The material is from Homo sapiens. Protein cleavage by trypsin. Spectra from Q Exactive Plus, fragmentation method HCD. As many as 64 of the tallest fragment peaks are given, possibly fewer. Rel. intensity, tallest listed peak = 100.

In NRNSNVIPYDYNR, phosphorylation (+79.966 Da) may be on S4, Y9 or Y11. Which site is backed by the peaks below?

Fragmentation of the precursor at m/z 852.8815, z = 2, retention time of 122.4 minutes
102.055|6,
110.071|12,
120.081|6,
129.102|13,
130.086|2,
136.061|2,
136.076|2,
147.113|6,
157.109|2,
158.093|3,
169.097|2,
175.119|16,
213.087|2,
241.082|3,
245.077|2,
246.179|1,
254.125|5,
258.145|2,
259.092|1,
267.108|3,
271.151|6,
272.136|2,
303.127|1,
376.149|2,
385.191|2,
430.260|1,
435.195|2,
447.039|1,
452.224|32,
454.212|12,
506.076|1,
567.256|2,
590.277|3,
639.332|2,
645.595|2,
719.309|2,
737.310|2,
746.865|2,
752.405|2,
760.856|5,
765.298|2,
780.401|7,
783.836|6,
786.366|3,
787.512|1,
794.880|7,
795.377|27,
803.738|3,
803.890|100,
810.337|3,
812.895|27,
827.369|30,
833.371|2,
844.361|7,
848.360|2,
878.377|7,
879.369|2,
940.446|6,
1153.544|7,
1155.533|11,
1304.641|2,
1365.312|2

Take y6 at 827.369, b7 at 878.377 and y9 at 1153.544: this evidence fits S4 and not Y9. The signal assigned to y3 at 452.224, y6 at 827.369 and b7 at 878.377 is compatible with S4 and not with Y11. The peptide is NRNS[Phospho]NVIPYDYNR; the site is S4.

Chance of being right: 99%
Fragment annotation:
mz,ion
136.076,Y immonium
157.109,y1-H2O
158.093,y1-NH3
175.119,y1
254.125,b2-NH3
271.151,b2
272.136,y2-NH3
376.149,internal PYD
385.191,b3
435.195,y3-NH3
452.224,y3
454.212,b4-H3PO4
567.256,y4
737.310,a6
746.865,y12-H3PO4++
765.298,b6
780.401,b7-H3PO4
803.890,precursor-H3PO4++
810.337,y6-NH3
827.369,y6
844.361,precursor-NH3++
878.377,b7
940.446,y7
1153.544,y9
1155.533,b10-H3PO4